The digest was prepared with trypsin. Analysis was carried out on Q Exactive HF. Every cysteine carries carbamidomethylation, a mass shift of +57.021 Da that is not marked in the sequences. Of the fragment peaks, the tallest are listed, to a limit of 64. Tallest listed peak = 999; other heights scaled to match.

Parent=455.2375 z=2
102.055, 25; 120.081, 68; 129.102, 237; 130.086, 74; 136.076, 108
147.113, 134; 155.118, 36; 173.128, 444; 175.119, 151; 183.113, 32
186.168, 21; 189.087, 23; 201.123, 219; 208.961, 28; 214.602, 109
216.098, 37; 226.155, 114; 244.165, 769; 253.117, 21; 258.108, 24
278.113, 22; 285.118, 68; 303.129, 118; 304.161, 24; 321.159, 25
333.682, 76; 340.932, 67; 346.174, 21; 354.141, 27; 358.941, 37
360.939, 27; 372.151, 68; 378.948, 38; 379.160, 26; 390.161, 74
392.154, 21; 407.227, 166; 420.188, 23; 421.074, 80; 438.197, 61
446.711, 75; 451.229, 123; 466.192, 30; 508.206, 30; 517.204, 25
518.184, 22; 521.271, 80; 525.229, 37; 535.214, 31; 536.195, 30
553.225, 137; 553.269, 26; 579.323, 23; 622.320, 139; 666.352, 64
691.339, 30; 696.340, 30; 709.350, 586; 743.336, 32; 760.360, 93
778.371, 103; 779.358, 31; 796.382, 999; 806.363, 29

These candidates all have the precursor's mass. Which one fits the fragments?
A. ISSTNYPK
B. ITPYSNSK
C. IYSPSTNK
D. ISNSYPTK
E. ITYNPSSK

(A)
Matched b and y fragment ions: 8 for A, 2 for B, 2 for C, 4 for D and 2 for E.

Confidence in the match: 99%
Peak identities:
129.10: y1-H2O
130.09: y1-NH3
136.08: imm(Y)
147.11: y1
173.13: a2
183.11: b2-H2O
189.09: int ST
201.12: b2
216.10: int TN
226.16: y2-H2O
244.17: y2
278.11: int NY
285.12: int STN-H2O
303.13: int STN
346.17: y6-H2O++
379.16: int TNY
390.16: int SSTN
407.23: y3
466.19: int STNY
521.27: y4
622.32: y5
691.34: y6-H2O
709.35: y6
778.37: y7-H2O
779.36: y7-NH3
796.38: y7